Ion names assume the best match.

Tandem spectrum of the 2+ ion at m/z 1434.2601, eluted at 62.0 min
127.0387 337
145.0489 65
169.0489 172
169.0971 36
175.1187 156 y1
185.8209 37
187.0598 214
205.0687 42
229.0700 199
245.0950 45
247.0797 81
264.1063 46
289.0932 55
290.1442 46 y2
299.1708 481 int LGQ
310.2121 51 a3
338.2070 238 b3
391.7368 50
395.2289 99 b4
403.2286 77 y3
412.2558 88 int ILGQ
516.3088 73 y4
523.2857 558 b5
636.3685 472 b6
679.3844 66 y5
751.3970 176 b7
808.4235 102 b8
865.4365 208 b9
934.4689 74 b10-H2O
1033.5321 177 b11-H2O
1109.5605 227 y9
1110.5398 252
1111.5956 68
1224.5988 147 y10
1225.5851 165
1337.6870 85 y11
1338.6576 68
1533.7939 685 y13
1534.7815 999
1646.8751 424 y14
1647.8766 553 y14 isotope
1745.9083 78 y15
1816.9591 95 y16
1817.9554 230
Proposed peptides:
- [-17.0265]-QILGQLDGGSVAVLPVIDSTNQYLLDR (confident, 99%)
Theoretical neutral mass: 2866.5076 Da; Precursor error: -0.7 ppm; Explained intensity: 63%; Bond coverage: 19 of 26; Protein match: Bifunctional ligase/repressor BirA (birA, P06709); Position in protein: 71-97; Organism: Escherichia coli; Precursor neutral mass: 2866.506 Da

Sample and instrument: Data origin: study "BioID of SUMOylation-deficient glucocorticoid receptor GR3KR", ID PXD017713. The analysed material came from Homo sapiens. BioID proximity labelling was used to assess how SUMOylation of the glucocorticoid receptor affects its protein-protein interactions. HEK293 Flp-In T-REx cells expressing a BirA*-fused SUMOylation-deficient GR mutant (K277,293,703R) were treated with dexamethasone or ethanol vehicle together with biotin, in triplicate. Experimental condition: strain: Flp-In 293 T-REx; material: cells; genotype: BirA*-GR3KR SUMOylation-deficient glucocorticoid receptor (K277,293,703R), tetracycline-inducible; treatment: dexamethasone; time: 6 h; extract: Strep-Tactin biotin pull-down. Digestion was done with trypsin. Tandem mass spectra were obtained on LTQ Orbitrap Elite by means of HCD fragmentation.